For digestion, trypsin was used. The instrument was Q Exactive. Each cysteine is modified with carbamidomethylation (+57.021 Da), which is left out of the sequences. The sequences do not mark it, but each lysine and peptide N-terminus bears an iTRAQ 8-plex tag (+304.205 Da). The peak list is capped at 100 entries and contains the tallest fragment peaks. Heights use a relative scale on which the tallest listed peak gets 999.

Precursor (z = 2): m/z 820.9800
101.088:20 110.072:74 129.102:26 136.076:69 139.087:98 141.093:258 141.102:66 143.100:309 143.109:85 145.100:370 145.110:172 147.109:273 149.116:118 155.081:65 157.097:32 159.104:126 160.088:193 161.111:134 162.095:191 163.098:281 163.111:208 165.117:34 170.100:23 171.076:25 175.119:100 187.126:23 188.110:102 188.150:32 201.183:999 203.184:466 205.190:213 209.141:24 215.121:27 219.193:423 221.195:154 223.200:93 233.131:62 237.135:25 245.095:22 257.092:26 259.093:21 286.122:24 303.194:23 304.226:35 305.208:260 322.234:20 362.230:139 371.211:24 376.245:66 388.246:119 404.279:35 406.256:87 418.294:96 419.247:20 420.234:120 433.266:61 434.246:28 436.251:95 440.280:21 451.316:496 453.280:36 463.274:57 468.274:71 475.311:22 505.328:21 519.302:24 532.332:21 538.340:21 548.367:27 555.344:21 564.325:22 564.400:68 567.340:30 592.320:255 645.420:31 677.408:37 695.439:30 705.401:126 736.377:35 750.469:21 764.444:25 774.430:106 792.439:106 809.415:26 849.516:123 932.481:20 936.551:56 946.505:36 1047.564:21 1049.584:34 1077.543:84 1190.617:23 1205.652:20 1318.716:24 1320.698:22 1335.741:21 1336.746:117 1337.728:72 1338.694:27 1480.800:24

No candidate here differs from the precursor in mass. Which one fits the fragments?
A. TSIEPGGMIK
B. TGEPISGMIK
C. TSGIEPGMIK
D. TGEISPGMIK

Answer D: TGEISPGMIK.

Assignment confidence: 99%
Assigned peaks: 451.316 = y1 | 305.208 = intact tag | 592.320 = b3 | 705.401 = b4 | 849.516 = y5 | 792.439 = b5 | 774.430 = b5-H2O | 406.256 = b1 | 1077.543 = b8 | 564.400 = y2 | 463.274 = b2 | 936.551 = y6 | 677.408 = a4 | 946.505 = b7 | 695.439 = y3 | 764.444 = a5 | 1190.617 = b9 | 564.325 = a3